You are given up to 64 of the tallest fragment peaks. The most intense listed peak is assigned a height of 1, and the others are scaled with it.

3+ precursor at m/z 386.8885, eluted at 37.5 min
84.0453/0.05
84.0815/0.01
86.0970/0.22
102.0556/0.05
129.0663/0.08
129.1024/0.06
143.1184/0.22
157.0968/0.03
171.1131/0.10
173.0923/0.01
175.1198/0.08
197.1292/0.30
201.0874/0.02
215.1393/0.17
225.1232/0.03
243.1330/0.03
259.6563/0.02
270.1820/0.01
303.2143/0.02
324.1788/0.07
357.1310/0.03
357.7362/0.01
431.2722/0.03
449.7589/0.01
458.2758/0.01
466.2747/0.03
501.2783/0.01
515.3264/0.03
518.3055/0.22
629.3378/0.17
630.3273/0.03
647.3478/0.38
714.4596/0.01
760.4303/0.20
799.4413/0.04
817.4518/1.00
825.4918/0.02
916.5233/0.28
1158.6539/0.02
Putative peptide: EIVGLESQKR
Certainty: 99%
PTMs: none
Formula: C49H87N15O17
Error: +2.8 ppm
Explained intensity: 87%
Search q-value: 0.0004
Source protein: Chromodomain-helicase-DNA-binding protein 6 (CHD6, Q8TD26)
Location: 2646-2655
Taxon: Homo sapiens
Observed mass: 1157.644 Da
Stretches of unproven order: E1-I2
Peaks accounted for: y7 817.4518; y5 647.3478; y8 916.5233; int GL-CO 143.1184; y4 518.3055; L/I immonium 86.0970; y6 760.4303; y5-H2O 629.3378; a2 215.1393; int GL 171.1131; y1 175.1198; y5(2+) 324.1788; int VG-CO 129.1024; a1 102.0556; E-H2O immonium 84.0453; y7-H2O 799.4413; b2 243.1330; int VG 157.0968; b2-H2O 225.1232; y3 431.2722; y5-NH3 630.3273; y2 303.2143; y4(2+) 259.6563; prec 1158.6539; K-NH3 immonium 84.0815; y8-H2O(2+) 449.7589; int IVG 270.1820; y4-NH3 501.2783

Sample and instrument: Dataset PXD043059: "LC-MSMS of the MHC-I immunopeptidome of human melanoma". The origin of the sample is Homo sapiens. Sample conditions: extract: MHC class I immunoprecipitated peptides. Which protease was used? None; the peptides were measured undigested. MS/MS acquired on orbitrap.